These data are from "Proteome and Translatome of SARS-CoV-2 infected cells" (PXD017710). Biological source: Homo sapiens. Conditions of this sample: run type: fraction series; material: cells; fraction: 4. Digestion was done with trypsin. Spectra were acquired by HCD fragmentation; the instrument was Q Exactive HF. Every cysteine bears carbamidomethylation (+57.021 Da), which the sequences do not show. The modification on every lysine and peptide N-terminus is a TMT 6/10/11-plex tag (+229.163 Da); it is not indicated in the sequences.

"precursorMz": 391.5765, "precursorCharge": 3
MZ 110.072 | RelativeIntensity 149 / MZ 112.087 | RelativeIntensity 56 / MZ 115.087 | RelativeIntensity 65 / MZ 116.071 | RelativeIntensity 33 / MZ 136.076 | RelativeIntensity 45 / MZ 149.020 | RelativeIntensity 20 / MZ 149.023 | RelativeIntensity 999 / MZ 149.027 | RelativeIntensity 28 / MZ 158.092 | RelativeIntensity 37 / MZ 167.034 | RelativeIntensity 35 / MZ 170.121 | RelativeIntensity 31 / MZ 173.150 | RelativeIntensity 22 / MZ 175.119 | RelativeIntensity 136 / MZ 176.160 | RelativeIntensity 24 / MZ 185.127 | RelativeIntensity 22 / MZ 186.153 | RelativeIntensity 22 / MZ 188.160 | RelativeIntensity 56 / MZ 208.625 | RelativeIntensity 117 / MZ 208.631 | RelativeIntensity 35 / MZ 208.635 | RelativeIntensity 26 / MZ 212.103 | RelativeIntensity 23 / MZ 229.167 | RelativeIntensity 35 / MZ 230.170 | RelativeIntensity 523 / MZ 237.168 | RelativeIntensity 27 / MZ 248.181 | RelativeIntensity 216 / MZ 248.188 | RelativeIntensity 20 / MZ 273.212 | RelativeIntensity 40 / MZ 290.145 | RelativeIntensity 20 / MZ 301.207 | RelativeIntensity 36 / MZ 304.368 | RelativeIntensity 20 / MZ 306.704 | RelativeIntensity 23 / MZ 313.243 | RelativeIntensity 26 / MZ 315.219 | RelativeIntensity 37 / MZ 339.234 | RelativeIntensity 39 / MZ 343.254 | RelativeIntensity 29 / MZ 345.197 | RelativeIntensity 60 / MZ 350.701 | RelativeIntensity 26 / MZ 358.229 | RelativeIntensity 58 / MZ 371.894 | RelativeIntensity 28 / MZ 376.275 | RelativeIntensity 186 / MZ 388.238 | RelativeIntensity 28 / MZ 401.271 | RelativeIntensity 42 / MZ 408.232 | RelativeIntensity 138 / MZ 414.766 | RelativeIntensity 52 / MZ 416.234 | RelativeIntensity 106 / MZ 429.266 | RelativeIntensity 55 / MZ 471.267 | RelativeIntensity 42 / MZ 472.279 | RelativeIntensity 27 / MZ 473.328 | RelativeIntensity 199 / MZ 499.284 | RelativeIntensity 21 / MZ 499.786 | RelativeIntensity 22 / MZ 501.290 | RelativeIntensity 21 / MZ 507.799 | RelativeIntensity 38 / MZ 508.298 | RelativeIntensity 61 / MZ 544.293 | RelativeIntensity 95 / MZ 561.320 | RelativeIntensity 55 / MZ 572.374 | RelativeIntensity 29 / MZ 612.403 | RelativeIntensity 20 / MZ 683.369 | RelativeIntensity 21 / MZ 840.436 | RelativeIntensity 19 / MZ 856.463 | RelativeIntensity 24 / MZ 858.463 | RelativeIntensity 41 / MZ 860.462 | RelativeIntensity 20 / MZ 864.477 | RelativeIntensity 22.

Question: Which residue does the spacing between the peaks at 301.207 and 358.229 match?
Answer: That is a gap of 57.022, so it matches glycine (G) (residue mass 57.021).

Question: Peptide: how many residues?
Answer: 7 residues.

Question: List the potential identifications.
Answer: AGADRPK
Match probability: 99%
Close rivals: none found

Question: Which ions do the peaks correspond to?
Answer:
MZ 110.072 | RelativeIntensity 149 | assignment ? / MZ 112.087 | RelativeIntensity 56 | assignment R-NH3 immonium / MZ 115.087 | RelativeIntensity 65 | assignment ? / MZ 116.071 | RelativeIntensity 33 | assignment ? / MZ 136.076 | RelativeIntensity 45 | assignment ? / MZ 149.020 | RelativeIntensity 20 | assignment ? / MZ 149.023 | RelativeIntensity 999 | assignment ? / MZ 149.027 | RelativeIntensity 28 | assignment ? / MZ 158.092 | RelativeIntensity 37 | assignment ? / MZ 167.034 | RelativeIntensity 35 | assignment ? / MZ 170.121 | RelativeIntensity 31 | assignment ? / MZ 173.150 | RelativeIntensity 22 | assignment ? / MZ 175.119 | RelativeIntensity 136 | assignment ? / MZ 176.160 | RelativeIntensity 24 | assignment ? / MZ 185.127 | RelativeIntensity 22 | assignment ? / MZ 186.153 | RelativeIntensity 22 | assignment ? / MZ 188.160 | RelativeIntensity 56 | assignment ? / MZ 208.625 | RelativeIntensity 117 | assignment ? / MZ 208.631 | RelativeIntensity 35 | assignment ? / MZ 208.635 | RelativeIntensity 26 | assignment ? / MZ 212.103 | RelativeIntensity 23 | assignment ? / MZ 229.167 | RelativeIntensity 35 | assignment ? / MZ 230.170 | RelativeIntensity 523 | assignment intact tag / MZ 237.168 | RelativeIntensity 27 | assignment y_2++ / MZ 248.181 | RelativeIntensity 216 | assignment ? / MZ 248.188 | RelativeIntensity 20 | assignment ? / MZ 273.212 | RelativeIntensity 40 | assignment a_1 / MZ 290.145 | RelativeIntensity 20 | assignment ? / MZ 301.207 | RelativeIntensity 36 | assignment b_1 / MZ 304.368 | RelativeIntensity 20 | assignment ? / MZ 306.704 | RelativeIntensity 23 | assignment y_3-NH3++ / MZ 313.243 | RelativeIntensity 26 | assignment ? / MZ 315.219 | RelativeIntensity 37 | assignment y_3++ / MZ 339.234 | RelativeIntensity 39 | assignment ? / MZ 343.254 | RelativeIntensity 29 | assignment ? / MZ 345.197 | RelativeIntensity 60 | assignment ? / MZ 350.701 | RelativeIntensity 26 | assignment b_5++ / MZ 358.229 | RelativeIntensity 58 | assignment b_2 / MZ 371.894 | RelativeIntensity 28 | assignment ? / MZ 376.275 | RelativeIntensity 186 | assignment y_1 / MZ 388.238 | RelativeIntensity 28 | assignment ? / MZ 401.271 | RelativeIntensity 42 | assignment a_3 / MZ 408.232 | RelativeIntensity 138 | assignment ? / MZ 414.766 | RelativeIntensity 52 | assignment ? / MZ 416.234 | RelativeIntensity 106 | assignment ? / MZ 429.266 | RelativeIntensity 55 | assignment b_3 / MZ 471.267 | RelativeIntensity 42 | assignment ? / MZ 472.279 | RelativeIntensity 27 | assignment ? / MZ 473.328 | RelativeIntensity 199 | assignment y_2 / MZ 499.284 | RelativeIntensity 21 | assignment ? / MZ 499.786 | RelativeIntensity 22 | assignment ? / MZ 501.290 | RelativeIntensity 21 | assignment ? / MZ 507.799 | RelativeIntensity 38 | assignment ? / MZ 508.298 | RelativeIntensity 61 | assignment ? / MZ 544.293 | RelativeIntensity 95 | assignment b_4 / MZ 561.320 | RelativeIntensity 55 | assignment ? / MZ 572.374 | RelativeIntensity 29 | assignment ? / MZ 612.403 | RelativeIntensity 20 | assignment y_3-NH3 / MZ 683.369 | RelativeIntensity 21 | assignment b_5-NH3 / MZ 840.436 | RelativeIntensity 19 | assignment ? / MZ 856.463 | RelativeIntensity 24 | assignment ? / MZ 858.463 | RelativeIntensity 41 | assignment ? / MZ 860.462 | RelativeIntensity 20 | assignment ? / MZ 864.477 | RelativeIntensity 22 | assignment ?.